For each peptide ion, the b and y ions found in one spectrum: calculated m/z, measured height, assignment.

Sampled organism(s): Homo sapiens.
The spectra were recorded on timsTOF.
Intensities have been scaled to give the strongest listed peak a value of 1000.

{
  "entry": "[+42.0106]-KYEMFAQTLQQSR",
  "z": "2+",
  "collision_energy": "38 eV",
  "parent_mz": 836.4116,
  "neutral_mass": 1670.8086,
  "moz": [1501.710, 1497.704, 1410.672, 1338.647, 1282.614, 1209.604, 1154.555, 1078.564, 1041.471, 940.423, 931.496, 860.458, 812.365, 732.400, 631.352, 594.259, 518.268, 463.219, 390.210, 334.176, 262.151],
  "intensity": [323, 812, 635, 344, 469, 510, 562, 406, 406, 510, 458, 521, 594, 635, 979, 479, 583, 917, 781, 875, 1000],
  "assignment": ["y12+", "b12+", "b11+", "y11+", "b10+", "y10+", "b9+", "y9+", "b8+", "b7+", "y8+", "y7+", "b6+", "y6+", "y5+", "b4+", "y4+", "b3+", "y3+", "b2+", "y2+"]
}

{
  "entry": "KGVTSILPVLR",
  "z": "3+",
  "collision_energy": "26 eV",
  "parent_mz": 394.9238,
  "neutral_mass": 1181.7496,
  "moz": [710.492, 699.440, 597.408, 586.356, 484.324, 473.272, 387.271, 350.224, 299.208, 288.203],
  "intensity": [182, 320, 575, 729, 1000, 498, 316, 121, 251, 498],
  "assignment": ["y6+", "b7+", "y5+", "b6+", "y4+", "b5+", "y3+", "b7++", "y5++", "y2+"]
}

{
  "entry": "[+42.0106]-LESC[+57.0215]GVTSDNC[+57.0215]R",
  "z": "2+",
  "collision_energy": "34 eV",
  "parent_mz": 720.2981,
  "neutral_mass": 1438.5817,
  "moz": [1284.494, 1155.452, 1068.420, 908.389, 851.368, 789.345, 752.299, 688.297, 651.252, 589.229, 564.219, 532.207, 449.193, 372.177, 335.150, 285.145],
  "intensity": [212, 181, 437, 312, 262, 385, 1000, 217, 214, 488, 251, 432, 657, 304, 187, 443],
  "assignment": ["y11+", "y10+", "y9+", "y8+", "y7+", "b7+", "y6+", "b6+", "y5+", "b5+", "y4+", "b4+", "y3+", "b3+", "y2+", "b2+"]
}

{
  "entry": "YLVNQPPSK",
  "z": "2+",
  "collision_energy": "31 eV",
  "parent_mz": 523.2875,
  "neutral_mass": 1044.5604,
  "moz": [882.504, 769.420, 670.352, 556.309, 490.266, 428.250, 331.198, 277.155],
  "intensity": [82, 386, 370, 87, 114, 1000, 164, 164],
  "assignment": ["y8+", "y7+", "y6+", "y5+", "b4+", "y4+", "y3+", "b2+"]
}

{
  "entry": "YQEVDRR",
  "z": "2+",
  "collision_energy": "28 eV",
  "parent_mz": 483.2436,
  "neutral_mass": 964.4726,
  "moz": [802.417, 791.368, 674.358, 635.267, 446.247, 421.172, 331.220, 292.129],
  "intensity": [239, 381, 1000, 174, 335, 800, 807, 413],
  "assignment": ["y6+", "b6+", "y5+", "b5+", "y3+", "b3+", "y2+", "b2+"]
}

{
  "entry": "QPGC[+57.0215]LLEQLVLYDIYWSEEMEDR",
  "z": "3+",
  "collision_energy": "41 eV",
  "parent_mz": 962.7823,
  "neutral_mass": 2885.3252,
  "moz": [1529.767, 1138.593, 1081.426, 1039.524, 926.440, 895.346, 808.314, 798.381, 679.290, 679.272, 669.339, 556.255, 550.229, 419.188],
  "intensity": [745, 649, 830, 383, 521, 851, 500, 617, 978, 585, 712, 425, 862, 1000],
  "assignment": ["b13+", "b10+", "y8+", "b9+", "b8+", "y7+", "y6+", "b7+", "y10++", "y5+", "b6+", "b5+", "y4+", "y3+"]
}

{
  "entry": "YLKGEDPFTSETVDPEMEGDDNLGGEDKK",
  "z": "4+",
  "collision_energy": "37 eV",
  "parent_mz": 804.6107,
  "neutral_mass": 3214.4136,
  "moz": [1407.606, 1267.584, 1138.542, 1133.487, 1082.963, 1051.510, 1039.447, 974.926, 950.462, 924.402, 874.868, 860.447, 817.354, 803.393, 746.404, 706.341, 684.820, 638.786, 591.314, 526.258, 475.735, 402.200],
  "intensity": [123, 189, 144, 379, 292, 132, 395, 416, 247, 222, 1000, 271, 543, 300, 268, 263, 580, 539, 284, 284, 835, 448],
  "assignment": ["y13+", "b11+", "b10+", "y21++", "y20++", "b9+", "y19++", "y18++", "b8+", "y17++", "y16++", "y8+", "y15++", "b7+", "y7+", "b6+", "b12++", "y12++", "b5+", "b9++", "b8++", "b7++"]
}